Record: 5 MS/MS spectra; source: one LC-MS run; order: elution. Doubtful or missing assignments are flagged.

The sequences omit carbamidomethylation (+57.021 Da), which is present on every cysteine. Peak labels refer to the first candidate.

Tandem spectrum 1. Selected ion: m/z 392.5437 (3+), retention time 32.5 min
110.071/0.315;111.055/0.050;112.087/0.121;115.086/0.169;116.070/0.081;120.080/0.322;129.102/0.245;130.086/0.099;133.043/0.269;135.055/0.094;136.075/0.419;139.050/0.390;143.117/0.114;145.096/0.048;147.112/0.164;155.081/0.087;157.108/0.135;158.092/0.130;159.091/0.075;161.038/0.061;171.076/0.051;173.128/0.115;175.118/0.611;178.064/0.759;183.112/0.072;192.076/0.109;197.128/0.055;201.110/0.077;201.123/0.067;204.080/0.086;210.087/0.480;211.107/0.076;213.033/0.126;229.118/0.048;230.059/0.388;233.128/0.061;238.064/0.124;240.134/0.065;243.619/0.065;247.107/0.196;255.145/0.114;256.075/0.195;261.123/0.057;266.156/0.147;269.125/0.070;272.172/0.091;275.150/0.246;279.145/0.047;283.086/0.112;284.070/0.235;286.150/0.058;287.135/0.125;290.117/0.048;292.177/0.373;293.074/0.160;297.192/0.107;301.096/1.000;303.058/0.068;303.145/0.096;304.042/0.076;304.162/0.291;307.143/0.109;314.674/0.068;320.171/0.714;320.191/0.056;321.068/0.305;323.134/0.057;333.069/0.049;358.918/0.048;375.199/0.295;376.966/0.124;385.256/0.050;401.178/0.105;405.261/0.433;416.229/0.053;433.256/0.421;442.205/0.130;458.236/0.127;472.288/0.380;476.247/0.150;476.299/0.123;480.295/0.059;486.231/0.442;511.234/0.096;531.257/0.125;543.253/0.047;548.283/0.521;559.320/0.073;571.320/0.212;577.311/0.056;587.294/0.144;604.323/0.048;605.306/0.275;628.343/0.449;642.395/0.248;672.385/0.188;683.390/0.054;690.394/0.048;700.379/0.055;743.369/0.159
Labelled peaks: y1 +R (175.118) | y2 +E (304.162) | y3 +A (375.199) | y4 +T(-h2o) (458.236) | y5 +L (571.320) | y6 +G (628.343) | y6 2+ (314.674) | y7 +D (743.369) | b2 +RY (320.171) | b3 +L (433.256) | b4 +D (548.283) | b5 +G (605.306) | y1-H2O (157.108) | y1-NH3 (158.092) | y2-H2O (286.150) | y2-NH3 (287.135) | b2-NH3 (303.145) | b3-NH3 (416.229) | b4-NH3 (531.257) | b5-H2O (587.294) | b6-H2O (700.379) | a2 (292.177) | a3 (405.261) | a5 (577.311) | immonium R-NH3 (112.087) | immonium Y (136.075)
What it could be: {"RYLDGLT(-h2o)AER": "70%", "something unlisted": "30%"}

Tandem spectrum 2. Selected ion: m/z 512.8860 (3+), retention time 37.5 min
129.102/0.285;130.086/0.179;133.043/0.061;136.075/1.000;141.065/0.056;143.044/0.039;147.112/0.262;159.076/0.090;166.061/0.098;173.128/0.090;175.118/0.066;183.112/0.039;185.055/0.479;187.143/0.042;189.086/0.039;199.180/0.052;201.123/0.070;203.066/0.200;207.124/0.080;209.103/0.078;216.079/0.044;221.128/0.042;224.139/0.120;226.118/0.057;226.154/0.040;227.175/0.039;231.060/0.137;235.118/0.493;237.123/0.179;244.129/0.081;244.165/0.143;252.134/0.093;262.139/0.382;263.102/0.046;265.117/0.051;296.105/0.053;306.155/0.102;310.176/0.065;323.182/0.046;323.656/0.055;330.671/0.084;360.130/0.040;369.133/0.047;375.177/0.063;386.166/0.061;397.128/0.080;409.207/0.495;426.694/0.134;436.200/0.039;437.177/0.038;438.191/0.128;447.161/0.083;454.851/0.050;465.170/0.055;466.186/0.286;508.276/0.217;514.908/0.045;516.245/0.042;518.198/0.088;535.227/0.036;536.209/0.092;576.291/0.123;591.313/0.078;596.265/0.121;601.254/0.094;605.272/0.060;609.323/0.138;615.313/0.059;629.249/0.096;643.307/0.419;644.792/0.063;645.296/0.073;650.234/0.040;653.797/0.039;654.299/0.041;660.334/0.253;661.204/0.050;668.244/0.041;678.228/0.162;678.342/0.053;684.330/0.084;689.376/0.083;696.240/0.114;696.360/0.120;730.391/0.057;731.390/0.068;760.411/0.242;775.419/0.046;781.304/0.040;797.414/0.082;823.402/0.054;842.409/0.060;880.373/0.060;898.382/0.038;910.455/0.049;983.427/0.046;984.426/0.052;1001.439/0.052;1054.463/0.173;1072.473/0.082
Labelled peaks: y1 +K (147.112) | y2 +D (262.139) | y3 +F (409.207) | y4 +V (508.276) | y5 +T (609.323) | y6 +S(-h2o) (678.342) | y8 +CY (1001.439) | y9 +A (1072.473) | y10 2+ +H (605.272) | y11 2+ +P (653.797) | y11 3+ (436.200) | b2 +DD (231.060) | b4 +PH (465.170) | b5 +A (536.209) | b6 +C (696.240) | y1-H2O (129.102) | y1-NH3 (130.086) | y2-H2O (244.129) | y5-H2O (591.313) | y6-H2O (660.334) | y6-H2O 2+ (330.671) | y7-H2O (823.402) | y8-H2O (983.427) | y9-H2O (1054.463) | y10-H2O 2+ (596.265) | y11-H2O 2+ (644.792) | b4-H2O (447.161) | b5-H2O (518.198) | b6-H2O (678.228) | b11-H2O 2+ (629.249) | a2 (203.066) | a4 (437.177) | a6 (668.244) | internal TV-CO (173.128) | internal TV-H2O (183.112) | internal TV (201.123) | internal PH-CO (207.124) | internal HA (209.103) | internal PH (235.118) | internal FD (263.102) | internal PHA (306.155) | internal HAC (369.133) | internal PHAC (466.186) | immonium C(cam) (133.043) | immonium Y (136.075) | y11-H2O 2+ M+1 (645.296) | y11 2+ M+1 (654.299) | y8-H2O M+1 (984.426)
What it could be: {"DDPHACYS(-h2o)TVFDK": "75%", "DDPHACYST(-h2o)VFDK": "10%", "something unlisted": "15%"}
These differ only in where the modification sits.

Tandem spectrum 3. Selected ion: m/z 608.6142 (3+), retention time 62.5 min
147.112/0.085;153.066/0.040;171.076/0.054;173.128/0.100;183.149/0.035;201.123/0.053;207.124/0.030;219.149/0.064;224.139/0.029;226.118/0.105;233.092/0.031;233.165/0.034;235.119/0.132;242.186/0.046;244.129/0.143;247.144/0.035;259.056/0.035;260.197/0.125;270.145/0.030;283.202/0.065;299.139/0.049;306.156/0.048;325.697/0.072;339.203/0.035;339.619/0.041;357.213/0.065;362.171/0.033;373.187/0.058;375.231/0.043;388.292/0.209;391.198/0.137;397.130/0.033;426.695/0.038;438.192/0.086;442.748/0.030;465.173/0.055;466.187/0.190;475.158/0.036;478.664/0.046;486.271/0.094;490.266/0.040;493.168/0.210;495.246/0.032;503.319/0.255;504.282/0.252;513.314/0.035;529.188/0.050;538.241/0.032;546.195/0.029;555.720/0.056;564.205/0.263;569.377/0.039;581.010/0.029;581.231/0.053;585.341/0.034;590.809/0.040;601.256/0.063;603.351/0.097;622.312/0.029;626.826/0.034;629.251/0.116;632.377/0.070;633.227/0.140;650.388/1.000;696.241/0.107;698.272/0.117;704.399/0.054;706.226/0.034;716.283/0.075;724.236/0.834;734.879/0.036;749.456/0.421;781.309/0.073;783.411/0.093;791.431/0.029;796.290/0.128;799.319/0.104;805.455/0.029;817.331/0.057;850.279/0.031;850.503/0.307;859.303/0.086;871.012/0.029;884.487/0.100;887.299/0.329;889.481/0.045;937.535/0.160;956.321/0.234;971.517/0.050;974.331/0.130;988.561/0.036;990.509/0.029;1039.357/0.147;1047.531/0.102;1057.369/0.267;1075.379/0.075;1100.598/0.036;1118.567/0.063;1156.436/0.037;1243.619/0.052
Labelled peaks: y1 +K (147.112) | y2 +L (260.197) | y3 +K (388.292) | y4 +D (503.319) | y5 +F (650.388) | y5 2+ (325.697) | y6 +V (749.456) | y6 2+ (375.231) | y7 +T (850.503) | y8 +S (937.535) | y9 +Y (1100.598) | b2 +(fo)-DD (259.056) | b4 +PH (493.168) | b5 +A (564.205) | b6 +C (724.236) | b7 +Y (887.299) | b8 +S (974.331) | b9 +T (1075.379) | y2-H2O (242.186) | y5-H2O (632.377) | b4-H2O (475.158) | b5-H2O (546.195) | b6-H2O (706.226) | b8-H2O (956.321) | b8-H2O 2+ (478.664) | b9-H2O (1057.369) | b9-H2O 2+ (529.188) | b10-H2O (1156.436) | a4 (465.173) | a6 (696.241) | a7 (859.303) | internal TV-CO (173.128) | internal TV (201.123) | internal PH-CO (207.124) | internal VF-CO (219.149) | internal PH (235.119) | internal DK (244.129) | internal VF (247.144) | internal PHA (306.156) | internal DKL (357.213) | internal VFD (362.171) | internal FDK (391.198) | internal PHAC (466.187) | internal VFDK (490.266) | internal FDKL (504.282) | internal PHACY (629.251) | internal PHACYS (716.283)
What it could be: {"(fo)-DDPHACYSTVFDKLK": "90%"}
Modifications: formylation on the N-terminus; Backbone bonds with an ion: 12 of 14

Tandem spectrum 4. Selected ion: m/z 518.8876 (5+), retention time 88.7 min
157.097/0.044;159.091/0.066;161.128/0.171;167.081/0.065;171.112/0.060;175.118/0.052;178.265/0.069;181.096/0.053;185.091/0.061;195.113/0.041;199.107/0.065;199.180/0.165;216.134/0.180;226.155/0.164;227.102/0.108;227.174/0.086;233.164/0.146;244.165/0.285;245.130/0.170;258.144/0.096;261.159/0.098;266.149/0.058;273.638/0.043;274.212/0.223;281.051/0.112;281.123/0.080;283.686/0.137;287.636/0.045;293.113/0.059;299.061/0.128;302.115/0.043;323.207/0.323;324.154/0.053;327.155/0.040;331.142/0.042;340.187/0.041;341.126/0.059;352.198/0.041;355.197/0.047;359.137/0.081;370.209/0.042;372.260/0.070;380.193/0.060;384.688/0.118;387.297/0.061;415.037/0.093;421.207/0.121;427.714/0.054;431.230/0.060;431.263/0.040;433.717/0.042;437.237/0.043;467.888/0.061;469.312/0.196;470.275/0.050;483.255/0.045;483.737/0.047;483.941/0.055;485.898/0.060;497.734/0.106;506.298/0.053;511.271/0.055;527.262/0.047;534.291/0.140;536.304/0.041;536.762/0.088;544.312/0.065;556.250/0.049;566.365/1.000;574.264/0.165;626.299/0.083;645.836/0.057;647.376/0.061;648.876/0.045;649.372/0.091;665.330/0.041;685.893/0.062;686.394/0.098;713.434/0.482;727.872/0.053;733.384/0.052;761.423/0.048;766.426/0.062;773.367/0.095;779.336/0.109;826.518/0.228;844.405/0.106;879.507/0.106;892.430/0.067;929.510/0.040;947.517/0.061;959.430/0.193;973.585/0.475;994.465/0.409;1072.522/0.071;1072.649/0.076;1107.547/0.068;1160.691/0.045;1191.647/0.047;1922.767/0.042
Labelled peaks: y2 +PK (244.165) | y3 +K (372.260) | y4 +P (469.312) | y5 +P (566.365) | y5 2+ (283.686) | y6 +F (713.434) | y7 +I (826.518) | y8 +F (973.585) | y9 +V (1072.649) | y13 2+ (685.893) | b2 +SK (216.134) | b3 2+ +P (157.097) | b5 +TC (574.264) | b5 2+ (287.636) | b7 2+ +PP (384.688) | b9 +PE (994.465) | b9 2+ (497.734) | b10 +L (1107.547) | y2-H2O (226.155) | y12-NH3 2+ (648.876) | b2-NH3 (199.107) | b5-H2O (556.250) | b6-H2O 2+ (327.155) | internal PS-H2O (167.081) | internal LG (171.112) | internal PS (185.091) | internal PP (195.113) | internal LL-CO (199.180) | internal PE (227.102) | internal LL (227.174) | internal FI-CO (233.164) | internal FP (245.130) | internal FI (261.159) | internal PPK (323.207) | internal PPE (324.154) | internal PEL (340.187) | internal PTC-H2O (341.126) | internal PTC (359.137) | internal PPPE (421.207) | internal PSVF (431.230) | internal PPEL (437.237) | internal FPPK (470.275) | internal PPPEL (534.291) | internal PSVFI (544.312) | internal PPPELL (647.376) | y13 2+ M+1 (686.394)
What it could be: {"SKPTCPPPELLGGPSVFIFPPKPK": "99%"}
Modifications: only the fixed ones; Backbone bonds with an ion: 15 of 23

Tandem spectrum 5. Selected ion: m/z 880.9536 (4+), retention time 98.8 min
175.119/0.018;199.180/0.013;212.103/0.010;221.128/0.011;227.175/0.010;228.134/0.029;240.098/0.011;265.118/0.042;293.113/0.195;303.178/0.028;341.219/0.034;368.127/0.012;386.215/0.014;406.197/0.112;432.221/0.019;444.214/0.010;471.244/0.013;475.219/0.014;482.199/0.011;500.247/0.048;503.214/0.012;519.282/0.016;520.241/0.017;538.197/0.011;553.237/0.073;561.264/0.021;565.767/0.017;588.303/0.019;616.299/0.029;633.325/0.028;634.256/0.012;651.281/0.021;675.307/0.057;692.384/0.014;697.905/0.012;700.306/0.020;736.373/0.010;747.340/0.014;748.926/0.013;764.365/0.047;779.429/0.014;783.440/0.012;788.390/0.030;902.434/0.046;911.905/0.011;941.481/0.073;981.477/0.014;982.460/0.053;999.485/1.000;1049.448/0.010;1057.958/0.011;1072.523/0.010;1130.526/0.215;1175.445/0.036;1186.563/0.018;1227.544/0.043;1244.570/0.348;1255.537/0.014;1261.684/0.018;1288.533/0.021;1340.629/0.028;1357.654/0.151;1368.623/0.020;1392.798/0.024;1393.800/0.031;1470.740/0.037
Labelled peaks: y1 +R (175.119) | y2 +Q (303.178) | y3 +E (432.221) | y9 (1130.526) | y9 2+ (565.767) | y10 +N (1244.570) | y11 +I (1357.654) | y12 +I (1470.740) | y10-NH3 (1227.544) | y11-NH3 (1340.629) | internal INSE (444.214)
What it could be: {"ATVSAPFGKFQGKTVTIWEIINSEYFTAEQR isolated at M+2": "55%", "something unlisted": "45%"}

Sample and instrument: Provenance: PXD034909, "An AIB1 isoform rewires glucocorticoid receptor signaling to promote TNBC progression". Sampled organism(s): Homo sapiens. The study examines alternative splicing of the NCOA3/AIB1 coactivator and identifies a murine isoform lacking exon 5 (AIB1∆5). The isoform was expressed in HEK-293T cells, immunoprecipitated with an AIB1 antibody and analysed by mass spectrometry to map its N-terminal start site. Protease for the digest: trypsin. Which instrument and fragmentation? Orbitrap Fusion Lumos and HCD.